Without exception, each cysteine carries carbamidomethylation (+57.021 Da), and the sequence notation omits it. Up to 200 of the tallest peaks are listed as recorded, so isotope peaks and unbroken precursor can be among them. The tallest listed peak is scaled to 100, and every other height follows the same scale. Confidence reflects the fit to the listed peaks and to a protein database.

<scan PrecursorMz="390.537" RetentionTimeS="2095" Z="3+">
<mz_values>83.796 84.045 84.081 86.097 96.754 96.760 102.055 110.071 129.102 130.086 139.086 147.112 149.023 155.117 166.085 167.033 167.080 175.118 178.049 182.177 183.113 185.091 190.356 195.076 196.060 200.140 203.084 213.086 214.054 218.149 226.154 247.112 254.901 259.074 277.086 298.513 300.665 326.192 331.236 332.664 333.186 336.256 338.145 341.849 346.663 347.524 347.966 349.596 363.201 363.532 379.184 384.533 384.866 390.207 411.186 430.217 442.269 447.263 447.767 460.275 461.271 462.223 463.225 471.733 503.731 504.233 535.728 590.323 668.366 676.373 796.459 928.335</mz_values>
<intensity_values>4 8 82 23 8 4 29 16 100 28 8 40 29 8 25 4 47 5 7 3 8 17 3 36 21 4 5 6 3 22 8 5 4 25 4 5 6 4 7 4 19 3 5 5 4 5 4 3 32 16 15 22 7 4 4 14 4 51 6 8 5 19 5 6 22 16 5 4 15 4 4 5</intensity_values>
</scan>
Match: EM[+15.9949]PKAHEIAK
P(correct): 99%
Mods: oxidation on M2 | Molecular formula: C50H84N14O16S | Share of listed intensity explained: 57% | Cleavages seen: 8 of 9 | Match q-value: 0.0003 | Source protein: HMG box domain-containing protein (TRIADDRAFT_56397, B3RY09) | Protein positions: 86-95 | Stretches of unproven order: A5-H6
Fragment matches:
| m/z | ion |
|---|---|
| 129.102 | y1-H2O |
| 84.081 | Imm-K-NH3 |
| 447.263 | y8++ |
| 147.112 | y1 |
| 102.055 | a1 |
| 130.086 | y1-NH3 |
| 259.074 | b2-H2O |
| 86.097 | Imm-L/I |
| 384.533 | prec-H2O+++ |
| 218.149 | y2 |
| 503.731 | b9-NH3++ |
| 110.071 | Imm-H |
| 504.233 | b9-NH3++ iso1 |
| 668.366 | y6 |
| 84.045 | Imm-E-H2O |
| 460.275 | y4 |
| 331.236 | y3 |
| 384.866 | prec-H2O+++ iso1 |
| 447.767 | y8++ iso1 |
| 213.086 | b2-CH4SO |
| 298.513 | y8+++ |
| 338.145 | AHE internal |
| 347.524 | y9+++ |
| 277.086 | b2 |
| 442.269 | y4-H2O |
| 411.186 | b7-H2O++ |
| 796.459 | y7 |
| 346.663 | b6-H2O++ |
| 676.373 | PKAHEI internal |
| 200.140 | y2-H2O |

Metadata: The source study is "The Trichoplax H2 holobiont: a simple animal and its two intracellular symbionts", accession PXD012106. This sample is of Trichoplax sp. H2 origin. Sample conditions: material: whole animals. Digestion of the proteins employed trypsin. Tandem mass spectra were obtained on Q Exactive by means of HCD fragmentation.